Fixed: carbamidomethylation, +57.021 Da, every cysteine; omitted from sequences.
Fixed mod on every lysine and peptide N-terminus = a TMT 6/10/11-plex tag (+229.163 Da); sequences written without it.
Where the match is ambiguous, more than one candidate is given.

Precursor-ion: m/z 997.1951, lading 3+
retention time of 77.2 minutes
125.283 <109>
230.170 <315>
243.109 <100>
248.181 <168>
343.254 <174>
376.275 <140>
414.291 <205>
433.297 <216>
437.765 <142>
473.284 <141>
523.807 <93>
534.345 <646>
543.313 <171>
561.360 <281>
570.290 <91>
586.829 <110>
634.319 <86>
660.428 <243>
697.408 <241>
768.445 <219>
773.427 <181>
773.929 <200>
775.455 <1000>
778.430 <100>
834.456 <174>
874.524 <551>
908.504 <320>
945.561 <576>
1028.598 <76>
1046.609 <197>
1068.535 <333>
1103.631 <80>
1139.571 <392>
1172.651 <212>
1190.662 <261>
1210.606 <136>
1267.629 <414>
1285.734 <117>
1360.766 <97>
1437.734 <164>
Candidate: LAFVDVATGSLGQGLGAACGM(ox)AYTGK, 90%
Calculated mass: 2988.5455 Da
Share of listed intensity explained: 81%
Bond coverage: 16 of 25
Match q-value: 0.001
Peaks accounted for: whole tag (230.170), GQG internal (243.109), b1+ (343.254), y1+ (376.275), b2+ (414.291), y2+ (433.297), y3+ (534.345), b3+ (561.360), b4+ (660.428), y4+ (697.408), y5+ (768.445), b5+ (775.455), b6+ (874.524), y7-CH4SO+ (908.504), b7+ (945.561), b8-H2O+ (1028.598), b8+ (1046.609), y8-CH4SO+ (1068.535), b9+ (1103.631), y9-CH4SO+ (1139.571), b10-H2O+ (1172.651), b10+ (1190.662), y10-CH4SO+ (1210.606), y11-CH4SO+ (1267.629), b11-H2O+ (1285.734), b12+ (1360.766), y13-CH4SO+ (1437.734)

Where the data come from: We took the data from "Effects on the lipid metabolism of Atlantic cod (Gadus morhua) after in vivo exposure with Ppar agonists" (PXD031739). Species of origin: Gadus morhua. Liver lysed in urea, trypsin digested, TMT 10-plex labelled, high-pH reversed-phase fractionated into 8 fractions, 2-hour nano-LC gradient, Q Exactive HF. Experimental condition: material: liver. Digestion: trypsin. Fragmentation was carried out by HCD.